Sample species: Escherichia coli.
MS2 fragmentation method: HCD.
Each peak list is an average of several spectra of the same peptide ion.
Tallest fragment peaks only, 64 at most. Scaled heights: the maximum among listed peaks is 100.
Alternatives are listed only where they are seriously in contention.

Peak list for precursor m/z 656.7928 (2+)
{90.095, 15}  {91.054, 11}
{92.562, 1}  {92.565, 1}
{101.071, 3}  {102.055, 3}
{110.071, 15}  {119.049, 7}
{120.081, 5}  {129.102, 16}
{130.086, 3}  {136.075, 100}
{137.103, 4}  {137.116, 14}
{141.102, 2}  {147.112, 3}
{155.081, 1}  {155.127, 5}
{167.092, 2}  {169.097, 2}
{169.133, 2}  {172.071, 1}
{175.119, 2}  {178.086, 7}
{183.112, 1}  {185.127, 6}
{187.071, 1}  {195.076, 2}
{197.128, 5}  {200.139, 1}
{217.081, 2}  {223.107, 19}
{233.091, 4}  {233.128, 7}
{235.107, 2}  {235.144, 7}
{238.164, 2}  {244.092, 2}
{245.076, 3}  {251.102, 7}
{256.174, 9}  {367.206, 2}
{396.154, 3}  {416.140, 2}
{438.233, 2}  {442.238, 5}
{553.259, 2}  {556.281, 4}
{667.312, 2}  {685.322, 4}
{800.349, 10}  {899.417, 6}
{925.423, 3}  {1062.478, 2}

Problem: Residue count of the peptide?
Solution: Peptide length = 11 residues.

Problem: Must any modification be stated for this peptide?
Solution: Yes, this peptide has a heavy SILAC label on K11.

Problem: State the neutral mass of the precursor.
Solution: The m/z less the proton mass (1.00728), all multiplied by 2, is 1311.571 Da.

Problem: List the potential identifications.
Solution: YSYVDENGETK(+8) (very strong, 99%)

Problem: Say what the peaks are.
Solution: {"102.055": "immonium E", "136.075": "immonium Y", "137.116": "y1-H2O", "155.127": "y1", "172.071": "int(NG)", "187.071": "int(GE)", "217.081": "int(DE-CO)", "223.107": "a2", "233.091": "b2-H2O", "238.164": "y2-H2O", "244.092": "int(EN)", "245.076": "int(DE)", "251.102": "b2", "256.174": "y2", "367.206": "y3-H2O", "396.154": "b3-H2O", "416.140": "int(DENG)", "442.238": "y4", "556.281": "y5", "667.312": "y6-H2O", "685.322": "y6", "800.349": "y7", "899.417": "y8", "1062.478": "y9"}

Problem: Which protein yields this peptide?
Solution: DNA-binding protein H-NS (hns, P0ACF8), residues 97 to 107.

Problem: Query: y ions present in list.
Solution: y1, y2, y4, y5, y6, y7, y8 and y9.

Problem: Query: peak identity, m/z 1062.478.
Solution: Ion: y9. m/z: 1062.478. Corresponds to the last 9 residues (YVDENGETK), charge 1+.